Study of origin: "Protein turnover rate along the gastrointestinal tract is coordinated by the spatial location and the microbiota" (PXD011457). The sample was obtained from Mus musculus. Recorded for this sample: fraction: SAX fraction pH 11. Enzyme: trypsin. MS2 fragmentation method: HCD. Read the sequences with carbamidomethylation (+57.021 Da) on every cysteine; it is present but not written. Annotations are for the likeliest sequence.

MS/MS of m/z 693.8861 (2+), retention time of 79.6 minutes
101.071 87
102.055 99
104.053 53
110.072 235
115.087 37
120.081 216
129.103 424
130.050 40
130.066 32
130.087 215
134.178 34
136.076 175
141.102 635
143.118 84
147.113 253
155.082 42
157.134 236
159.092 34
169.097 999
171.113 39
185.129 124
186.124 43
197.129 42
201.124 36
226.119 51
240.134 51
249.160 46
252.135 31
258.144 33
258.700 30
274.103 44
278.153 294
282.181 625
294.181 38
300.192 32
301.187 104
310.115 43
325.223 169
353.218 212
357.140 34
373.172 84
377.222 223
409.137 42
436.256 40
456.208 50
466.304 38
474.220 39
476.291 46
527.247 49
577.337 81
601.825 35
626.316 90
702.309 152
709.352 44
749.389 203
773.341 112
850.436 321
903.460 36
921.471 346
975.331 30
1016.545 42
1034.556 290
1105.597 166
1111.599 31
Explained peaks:
- AP internal, 169.097
- AP-CO internal, 141.102
- b_3, 282.181
- y_1-H2O, 129.103
- y_9, 921.471
- y_8, 850.436
- y_2, 278.153
- y_10, 1034.556
- y_1, 147.113
- a_2, 157.134
- y_3, 377.222
- y_1-NH3, 130.087
- b_4, 353.218
- y_7, 749.389
- a_4, 325.223
- y_11, 1105.597
- b_2, 185.129
- GN[Deamidated]TV internal, 373.172
- y_5, 577.337
- imm(M), 104.053
- APA internal, 240.134
- y_4, 476.291
- TGN[Deamidated] internal, 274.103
- y_10-H2O, 1016.545
- b_5, 466.304
- y_9-H2O, 903.460
- TV internal, 201.124
- y_12²⁺, 601.825
- TVV internal, 300.192
Potential peptides:
#1 LAPALATGN[Deamidated]TVVMK: 98%
Elemental formula: C61H107N15O19S
Theoretical neutral mass: 1385.7588 Da
Error: -0.9 ppm
Share of listed intensity explained: 73%
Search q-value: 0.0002
Protein match: Aldehyde dehydrogenase X, mitochondrial (Aldh1b1, Q9CZS1)
Taxon: Mus musculus
Observed mass: 1385.758 Da